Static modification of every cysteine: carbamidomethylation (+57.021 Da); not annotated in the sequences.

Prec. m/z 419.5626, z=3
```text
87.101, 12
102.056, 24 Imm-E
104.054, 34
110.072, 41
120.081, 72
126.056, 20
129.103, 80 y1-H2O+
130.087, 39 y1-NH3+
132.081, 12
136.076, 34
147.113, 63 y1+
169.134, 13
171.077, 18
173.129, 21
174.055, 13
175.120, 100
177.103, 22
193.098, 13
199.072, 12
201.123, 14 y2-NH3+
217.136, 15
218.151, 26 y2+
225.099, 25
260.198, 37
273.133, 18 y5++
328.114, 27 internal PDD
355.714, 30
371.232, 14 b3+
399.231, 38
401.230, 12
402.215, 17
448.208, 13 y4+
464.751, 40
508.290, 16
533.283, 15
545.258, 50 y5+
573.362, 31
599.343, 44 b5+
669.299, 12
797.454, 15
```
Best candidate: KLELDIPDDAK (0.99)
Modifications: none; Formula: C55H93N13O20; Theoretical neutral mass: 1255.6660 Da; Precursor error: -0.0 ppm; Protein: Disks large-associated protein 5 (DLGAP5, Q15398); Protein's organism: Homo sapiens; Measured neutral mass: 1255.666 Da

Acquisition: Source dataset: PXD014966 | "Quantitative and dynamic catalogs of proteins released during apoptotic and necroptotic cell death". organism=Homo sapiens. Recorded for this sample: time: 7 h; method: label-free. Proteolysis: trypsin. Fragmentation mode: HCD.